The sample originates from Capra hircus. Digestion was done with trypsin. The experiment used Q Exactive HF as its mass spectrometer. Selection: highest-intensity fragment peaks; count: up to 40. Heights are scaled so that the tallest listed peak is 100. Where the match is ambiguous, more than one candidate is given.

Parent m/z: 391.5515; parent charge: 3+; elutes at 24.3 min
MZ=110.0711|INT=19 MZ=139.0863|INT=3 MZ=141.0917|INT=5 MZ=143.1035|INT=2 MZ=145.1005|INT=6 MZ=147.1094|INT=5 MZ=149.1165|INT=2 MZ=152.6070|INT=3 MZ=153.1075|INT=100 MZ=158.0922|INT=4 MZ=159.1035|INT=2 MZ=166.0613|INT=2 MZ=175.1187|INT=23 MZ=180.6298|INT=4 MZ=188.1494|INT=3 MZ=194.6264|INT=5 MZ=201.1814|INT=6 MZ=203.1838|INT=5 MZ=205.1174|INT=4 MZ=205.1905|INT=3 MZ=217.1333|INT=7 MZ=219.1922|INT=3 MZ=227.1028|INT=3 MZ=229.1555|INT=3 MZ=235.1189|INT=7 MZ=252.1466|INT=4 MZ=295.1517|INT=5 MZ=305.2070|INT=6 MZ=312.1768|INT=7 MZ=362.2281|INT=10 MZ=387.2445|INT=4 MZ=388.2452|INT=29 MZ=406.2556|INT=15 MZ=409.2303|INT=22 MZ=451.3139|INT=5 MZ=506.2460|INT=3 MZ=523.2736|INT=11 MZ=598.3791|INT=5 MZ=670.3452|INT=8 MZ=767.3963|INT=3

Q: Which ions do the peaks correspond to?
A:
175.1187 → y1
312.1768 → y2
409.2303 → y3
205.1174 → y3(2+)
523.2736 → y4
670.3452 → y5
767.3963 → y6
406.2556 → b1
158.0922 → y1-NH3
295.1517 → y2-NH3
506.2460 → y4-NH3
110.0711 → H immonium

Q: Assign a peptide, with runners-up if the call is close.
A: [+304.2054]-TPFNPHR, probability 99%

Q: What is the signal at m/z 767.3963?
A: The ion y6 accounts for m/z 767.3963: the last 6 residues (PFNPHR), charge 1+.

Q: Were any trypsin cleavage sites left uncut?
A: Missed cleavages: none.

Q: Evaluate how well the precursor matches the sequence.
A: The deviation from the calculated m/z of 391.5541 is -6.7 ppm.